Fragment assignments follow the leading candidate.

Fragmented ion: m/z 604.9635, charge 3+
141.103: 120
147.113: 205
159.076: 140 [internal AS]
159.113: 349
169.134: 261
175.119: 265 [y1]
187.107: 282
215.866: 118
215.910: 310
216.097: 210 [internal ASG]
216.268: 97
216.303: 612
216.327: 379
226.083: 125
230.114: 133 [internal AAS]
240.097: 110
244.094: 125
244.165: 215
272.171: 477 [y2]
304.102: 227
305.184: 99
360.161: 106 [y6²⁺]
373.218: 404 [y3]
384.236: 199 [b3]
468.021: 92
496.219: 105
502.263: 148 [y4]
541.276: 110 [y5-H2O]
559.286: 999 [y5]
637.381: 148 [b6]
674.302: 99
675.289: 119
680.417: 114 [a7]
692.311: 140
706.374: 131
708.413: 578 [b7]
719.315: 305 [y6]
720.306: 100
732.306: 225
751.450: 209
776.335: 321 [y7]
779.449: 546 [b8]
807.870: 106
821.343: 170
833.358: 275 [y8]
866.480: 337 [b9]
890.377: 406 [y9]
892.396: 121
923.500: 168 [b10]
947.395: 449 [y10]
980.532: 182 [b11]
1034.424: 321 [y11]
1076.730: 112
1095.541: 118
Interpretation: VQRPVGAASGGGGC[+57.0215]GETPR (0.99)
Error: -0.6 ppm
Share of listed intensity explained: 57%
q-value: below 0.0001
Measured neutral mass: 1811.869 Da

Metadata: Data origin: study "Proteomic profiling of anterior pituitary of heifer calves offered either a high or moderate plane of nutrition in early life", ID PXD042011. Species of origin: Bos taurus. Recorded for this sample: material: anterior pituitary; time: 21 weeks of age. enzyme=trypsin. Peptides were fragmented with HCD and the spectra were recorded on Q Exactive HF.